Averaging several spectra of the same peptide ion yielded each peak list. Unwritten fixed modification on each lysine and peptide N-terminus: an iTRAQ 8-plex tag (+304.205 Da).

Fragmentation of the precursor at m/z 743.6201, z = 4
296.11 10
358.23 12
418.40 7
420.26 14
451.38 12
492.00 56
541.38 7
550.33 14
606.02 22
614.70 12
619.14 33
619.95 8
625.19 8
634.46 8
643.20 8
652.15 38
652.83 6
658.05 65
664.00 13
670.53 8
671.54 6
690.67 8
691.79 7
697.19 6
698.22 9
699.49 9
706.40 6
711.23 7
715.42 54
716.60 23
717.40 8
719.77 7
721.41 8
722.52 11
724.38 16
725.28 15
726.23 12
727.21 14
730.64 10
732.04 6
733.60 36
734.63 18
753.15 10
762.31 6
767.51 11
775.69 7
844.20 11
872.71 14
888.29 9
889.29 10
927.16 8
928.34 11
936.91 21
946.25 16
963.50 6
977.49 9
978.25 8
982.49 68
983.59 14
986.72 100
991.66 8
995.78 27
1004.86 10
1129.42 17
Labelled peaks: 418.40: y4, 715.42: y7, 358.23: y7 2+, 982.49: y10, 492.00: y10 2+, 541.38: y11 2+, 719.77: y14 2+, 844.20: y16 2+, 872.71: y17 2+, 946.25: b14 2+, 995.78: b15 2+, 1129.42: b18 2+, 986.72: b15-H2O 2+, 936.91: y18 2+ or b14-H2O 2+, 716.60: y7 isotope, 983.59: y10 isotope
Candidates: {"EGTYENTEGFTQQTVPAVPTVGDAR": 0.90}
Elemental formula: C121[13C]7H199N34[15N]O46
Monoisotopic mass: 2970.4514 Da
Share of listed intensity explained: 43%
Bond coverage: 7 of 24
Protein match: NADH dehydrogenase [ubiquinone] iron-sulfur protein 1, mitochondrial (EMB1467, Q9FGI6)
Protein's organism: Arabidopsis thaliana
Order taken from the database: E1-E8, F10-T11, Q12-T14, P16-V18, P19-V21, G22-R25

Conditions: Sampled organism(s): Arabidopsis thaliana. For these spectra the fragmentation method was CID. Fragments were measured at unit resolution, so match them within 0.5 m/z.